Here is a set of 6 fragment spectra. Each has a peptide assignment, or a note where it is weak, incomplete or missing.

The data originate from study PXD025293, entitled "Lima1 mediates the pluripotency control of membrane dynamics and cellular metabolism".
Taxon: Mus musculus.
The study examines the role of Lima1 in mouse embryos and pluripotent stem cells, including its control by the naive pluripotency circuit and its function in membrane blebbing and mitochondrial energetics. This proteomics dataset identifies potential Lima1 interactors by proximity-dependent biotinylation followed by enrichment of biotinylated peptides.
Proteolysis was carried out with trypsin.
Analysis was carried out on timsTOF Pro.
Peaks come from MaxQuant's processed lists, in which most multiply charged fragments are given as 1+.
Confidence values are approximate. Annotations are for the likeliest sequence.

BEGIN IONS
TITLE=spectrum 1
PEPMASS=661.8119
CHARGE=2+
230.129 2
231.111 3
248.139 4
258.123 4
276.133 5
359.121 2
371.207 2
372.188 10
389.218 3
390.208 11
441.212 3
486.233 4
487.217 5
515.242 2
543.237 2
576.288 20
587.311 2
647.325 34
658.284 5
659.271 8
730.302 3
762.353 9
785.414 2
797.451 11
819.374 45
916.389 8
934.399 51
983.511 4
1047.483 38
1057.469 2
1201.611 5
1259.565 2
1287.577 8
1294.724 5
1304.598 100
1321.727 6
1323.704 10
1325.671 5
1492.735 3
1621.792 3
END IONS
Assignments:
m/z 390.208: y3 +TNR
m/z 576.288: y4 +W
m/z 647.325: y5 +A
m/z 762.353: y6 +D
m/z 819.374: y7 +G
m/z 934.399: y8 +D
m/z 1047.483: y9 +L
m/z 276.133: b2 +QF
m/z 389.218: b3 +L
m/z 515.242: y9-H2O++
m/z 258.123: b2-H2O
m/z 371.207: b3-H2O
m/z 372.188: b3-NH3
m/z 486.233: b4-H2O
m/z 487.217: b4-NH3
m/z 658.284: b6-H2O
m/z 659.271: b6-NH3
m/z 730.302: b7-NH3
m/z 916.389: b8-NH3
m/z 248.139: a2
m/z 359.121: int DGDA
Candidate: QFLDGDAWTNR, very strong, 99%
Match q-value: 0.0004
Source protein: Calreticulin (Calr, P14211)
Taxon: Mus musculus

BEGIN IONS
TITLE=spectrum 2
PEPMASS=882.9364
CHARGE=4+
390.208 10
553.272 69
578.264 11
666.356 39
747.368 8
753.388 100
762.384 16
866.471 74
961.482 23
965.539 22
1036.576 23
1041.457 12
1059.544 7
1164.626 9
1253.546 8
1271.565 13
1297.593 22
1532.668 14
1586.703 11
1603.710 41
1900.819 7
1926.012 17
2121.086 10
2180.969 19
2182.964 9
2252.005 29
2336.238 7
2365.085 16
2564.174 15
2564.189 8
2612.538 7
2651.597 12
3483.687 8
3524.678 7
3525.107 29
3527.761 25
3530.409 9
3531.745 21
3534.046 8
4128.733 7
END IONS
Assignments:
m/z 390.208: y4
m/z 553.272: y5 +Y
m/z 666.356: y6 +L
m/z 753.388: y7 +S
m/z 866.471: y8 +L
m/z 965.539: y9 +V
m/z 1036.576: y10 +A
m/z 1164.626: y11 +Q
m/z 1926.012: y18
m/z 1603.710: b13
m/z 2180.969: b18
m/z 2252.005: b19 +A
m/z 2365.085: b20 +I
m/z 2564.189: b22 +QA
m/z 1900.819: b16-H2O
m/z 578.264: int PAM[Oxidation]YV
Candidate: EKMTQIM[Dioxidation]FEAFNTPAM[Oxidation]YVAIQAVLSLYASGR, very weak, 20%; alternatively EKM[Dioxidation]TQIMFEAFNTPAM[Oxidation]YVAIQAVLSLYASGR, very weak, 15%
Too few site-determining ions to place the modification firmly.

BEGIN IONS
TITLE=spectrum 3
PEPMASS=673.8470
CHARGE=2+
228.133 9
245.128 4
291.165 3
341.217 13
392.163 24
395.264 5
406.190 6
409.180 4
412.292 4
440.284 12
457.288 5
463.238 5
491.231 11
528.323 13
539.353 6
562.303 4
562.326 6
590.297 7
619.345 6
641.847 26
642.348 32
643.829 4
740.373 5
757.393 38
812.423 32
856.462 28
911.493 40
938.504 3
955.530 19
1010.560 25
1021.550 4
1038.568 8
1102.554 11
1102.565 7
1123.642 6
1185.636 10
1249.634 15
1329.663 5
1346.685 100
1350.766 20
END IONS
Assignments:
m/z 457.288: y4
m/z 528.323: y5 +A
m/z 757.393: y7 +ND
m/z 856.462: y8 +V
m/z 955.530: y9 +V
m/z 1102.565: y10 +M[Oxidation]
m/z 1249.634: y11 +F
m/z 245.128: b2 +PF
m/z 392.163: b3 +M[Oxidation]
m/z 491.231: b4 +V
m/z 590.297: b5 +V
m/z 740.373: y7-NH3
m/z 938.504: y9-NH3
m/z 1038.568: y10-CH4SO
m/z 1185.636: y11-CH4SO
m/z 463.238: a4
m/z 562.303: a5
m/z 641.847: prec-CH4SO++
m/z 1346.685: prec
m/z 642.348: prec-CH4SO++ isotope
Candidate: PFM[Oxidation]VVNDAGRPK, very strong, 99%
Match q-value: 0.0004
Source protein: Heat shock cognate 71 kDa protein (Hspa8, P63017)
Taxon: Mus musculus

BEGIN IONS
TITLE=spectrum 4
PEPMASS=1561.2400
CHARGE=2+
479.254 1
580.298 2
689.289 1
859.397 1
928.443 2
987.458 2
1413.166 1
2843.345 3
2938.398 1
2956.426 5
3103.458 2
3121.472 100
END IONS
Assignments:
m/z 479.254: y4
m/z 580.298: y5 +T
m/z 928.443: y9
m/z 689.289: b6
m/z 859.397: b8 +GL
m/z 987.458: b9 +Q
m/z 2843.345: b28
m/z 2956.426: b29 +L
m/z 1413.166: b28-H2O++
m/z 2938.398: b29-H2O
m/z 3121.472: prec
Candidate: LADQC[Carbamidomethyl]TGLQGFLVFHSFGGGTGSGFTSLLM[Oxidation], strong, 90%
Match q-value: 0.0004

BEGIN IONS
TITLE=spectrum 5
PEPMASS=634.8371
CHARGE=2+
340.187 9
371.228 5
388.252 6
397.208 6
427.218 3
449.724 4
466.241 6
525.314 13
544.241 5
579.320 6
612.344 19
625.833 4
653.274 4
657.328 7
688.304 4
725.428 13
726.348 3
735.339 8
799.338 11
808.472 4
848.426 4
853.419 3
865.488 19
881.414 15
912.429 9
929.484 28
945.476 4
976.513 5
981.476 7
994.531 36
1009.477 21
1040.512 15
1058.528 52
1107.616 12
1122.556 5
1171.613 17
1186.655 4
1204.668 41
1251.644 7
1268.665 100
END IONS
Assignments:
m/z 388.252: y3 +QLK
m/z 525.314: y4 +H
m/z 612.344: y5 +S
m/z 725.428: y6 +L
m/z 929.484: y8 +GM[Oxidation]
m/z 1058.528: y9 +E
m/z 1171.613: y10 +I
m/z 340.187: b3 +PIE
m/z 397.208: b4 +G
m/z 544.241: b5 +M[Oxidation]
m/z 657.328: b6 +L
m/z 881.414: b8 +SH
m/z 1009.477: b9 +Q
m/z 1122.556: b10 +L
m/z 371.228: y3-NH3
m/z 865.488: y8-CH4SO
m/z 994.531: y9-CH4SO
m/z 1040.512: y9-H2O
m/z 1107.616: y10-CH4SO
m/z 726.348: b7-H2O
m/z 945.476: b9-CH4SO
m/z 853.419: a8
m/z 981.476: a9
m/z 625.833: prec-H2O++
m/z 1268.665: prec
m/z 466.241: int LSHQ
Candidate: PIEGM[Oxidation]LSHQLK, very strong, 99%
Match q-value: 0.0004
Source protein: Proliferation-associated protein 2G4 (Pa2g4, P50580)
Taxon: Mus musculus

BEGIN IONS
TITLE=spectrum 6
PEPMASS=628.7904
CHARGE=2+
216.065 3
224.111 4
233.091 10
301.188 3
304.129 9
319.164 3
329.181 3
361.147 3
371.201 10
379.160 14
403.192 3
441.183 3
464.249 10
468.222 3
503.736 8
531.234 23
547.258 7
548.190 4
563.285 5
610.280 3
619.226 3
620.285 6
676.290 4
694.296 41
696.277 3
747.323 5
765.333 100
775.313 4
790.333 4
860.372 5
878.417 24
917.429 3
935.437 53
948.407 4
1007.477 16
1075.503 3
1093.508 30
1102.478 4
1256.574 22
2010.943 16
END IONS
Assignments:
m/z 371.201: y3 +HSK
m/z 531.234: y4 +C[Carbamidomethyl]
m/z 694.296: y5 +Y
m/z 765.333: y6 +A
m/z 878.417: y7 +L
m/z 935.437: y8 +G
m/z 468.222: y8++
m/z 503.736: y9++ +A
m/z 1093.508: y10 +S
m/z 547.258: y10++
m/z 379.160: b4
m/z 563.285: b6 +LA
m/z 676.290: y5-H2O
m/z 747.323: y6-H2O
m/z 917.429: y8-H2O
m/z 1075.503: y10-H2O
m/z 233.091: b2-H2O
m/z 304.129: b3-H2O
m/z 361.147: b4-H2O
m/z 1256.574: prec
m/z 329.181: int SAGL
m/z 548.190: int YC[Carbamidomethyl]HS
Candidate: YSAGLAYC[Carbamidomethyl]HSK, very strong, 99%
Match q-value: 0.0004